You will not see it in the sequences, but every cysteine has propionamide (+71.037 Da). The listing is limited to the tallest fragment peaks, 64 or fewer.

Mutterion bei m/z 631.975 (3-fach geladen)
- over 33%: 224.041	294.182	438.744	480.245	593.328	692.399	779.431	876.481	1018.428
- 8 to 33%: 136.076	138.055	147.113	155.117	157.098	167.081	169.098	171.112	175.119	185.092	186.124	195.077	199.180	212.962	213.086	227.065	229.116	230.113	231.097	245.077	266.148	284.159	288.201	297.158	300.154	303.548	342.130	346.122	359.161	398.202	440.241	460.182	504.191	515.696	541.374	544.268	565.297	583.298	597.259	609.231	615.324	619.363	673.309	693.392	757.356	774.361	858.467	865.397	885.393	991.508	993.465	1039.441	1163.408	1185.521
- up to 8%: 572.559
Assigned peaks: [(147.113, "y(1)"), (294.182, "y(2)"), (480.245, "y(4)"), (593.328, "y(5)"), (692.399, "y(6)"), (779.431, "y(7)"), (876.481, "y(8)"), (438.744, "y(8)++"), (991.508, "y(9)"), (186.124, "b(2)"), (544.268, "b(5)"), (673.309, "b(6)"), (774.361, "b(7)"), (1018.428, "b(9)"), (858.467, "y(8)-H2O"), (169.098, "b(2)-NH3"), (398.202, "b(4)-NH3"), (885.393, "b(8)-H2O"), (865.397, "b(16)-H2O++"), (157.098, "int PS-CO"), (167.081, "int PS-H2O"), (171.112, "int IG"), (185.092, "int PS"), (213.086, "int DP"), (227.065, "int ED-H2O"), (230.113, "int TQ"), (231.097, "int ET"), (245.077, "int ED"), (266.148, "int PSV-H2O"), (284.159, "int PSV"), (300.154, "int IGE"), (342.130, "int EDP"), (346.122, "int TED")]
Hits:
1. GKTQEETEDPSVIGEFK (confidence 99%)
Modifications: none
Theoretical neutral mass: 1892.9004 Da
Explained intensity: 69%
Bonds covered: 12 of 16
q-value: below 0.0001
Precursor neutral mass: 1892.903 Da

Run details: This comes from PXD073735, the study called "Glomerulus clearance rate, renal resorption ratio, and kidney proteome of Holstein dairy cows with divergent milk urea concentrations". This sample is of Bos taurus origin. The digesting enzyme was trypsin. Analysis was carried out on Q Exactive HF.